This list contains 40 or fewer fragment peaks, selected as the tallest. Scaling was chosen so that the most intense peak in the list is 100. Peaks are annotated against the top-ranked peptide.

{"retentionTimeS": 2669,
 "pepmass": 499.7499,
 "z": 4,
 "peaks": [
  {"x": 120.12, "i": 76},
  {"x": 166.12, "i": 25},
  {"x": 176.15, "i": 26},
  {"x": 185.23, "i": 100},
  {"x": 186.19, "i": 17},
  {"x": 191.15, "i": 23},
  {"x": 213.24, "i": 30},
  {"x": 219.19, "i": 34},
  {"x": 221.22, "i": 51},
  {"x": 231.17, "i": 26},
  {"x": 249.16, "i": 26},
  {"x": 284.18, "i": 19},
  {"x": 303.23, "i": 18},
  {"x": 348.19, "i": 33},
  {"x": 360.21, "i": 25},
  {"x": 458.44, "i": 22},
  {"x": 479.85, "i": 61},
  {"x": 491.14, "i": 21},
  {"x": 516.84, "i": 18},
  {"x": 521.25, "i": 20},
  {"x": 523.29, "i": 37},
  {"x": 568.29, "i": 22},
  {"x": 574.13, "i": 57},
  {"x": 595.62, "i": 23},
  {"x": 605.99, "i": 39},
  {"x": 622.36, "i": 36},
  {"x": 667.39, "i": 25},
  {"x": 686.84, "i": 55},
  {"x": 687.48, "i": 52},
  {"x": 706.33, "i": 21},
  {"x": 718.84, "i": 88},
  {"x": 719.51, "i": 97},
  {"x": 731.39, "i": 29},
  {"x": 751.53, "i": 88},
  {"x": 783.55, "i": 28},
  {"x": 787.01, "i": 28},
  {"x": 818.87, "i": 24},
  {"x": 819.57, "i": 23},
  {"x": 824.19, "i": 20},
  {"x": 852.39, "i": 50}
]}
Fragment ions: y2 +QR 303.23; y4 +AM[Oxidation] 521.25; y6 +PL 731.39; y10++ 605.99; y12++ +PE 718.84; y12+++ 479.85; y13++ +E 783.55; y14++ +A 818.87; y15+++ +M[Oxidation] 595.62; b2 +LV 213.24; b3 +M[Oxidation] 360.21; a2 185.23
Putative peptide: LVM[Oxidation]AEPEAHRDPLAM[Oxidation]QR - secure, 99%
Theoretical neutral mass: 1994.9666 Da
Explained intensity: 32%
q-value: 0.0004
Observed mass: 1994.970 Da
Residues whose order the peaks leave open: L1-V2, P6-E7, A8-D11, P12-L13, A14-M15, Q16-R17

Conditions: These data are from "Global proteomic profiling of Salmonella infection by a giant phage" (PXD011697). The sample was taken from Salmonella phage SPN3US. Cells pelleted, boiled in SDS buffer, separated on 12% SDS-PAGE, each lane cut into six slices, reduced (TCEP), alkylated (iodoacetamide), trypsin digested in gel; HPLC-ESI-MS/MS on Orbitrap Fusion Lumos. Conditions of this sample: material: cells; medium: M9CA medium with glucose. Digestion protease: trypsin. Measurements were performed with Orbitrap Fusion Lumos as the instrument. Fragment masses are of low resolution, good to about 0.5 m/z.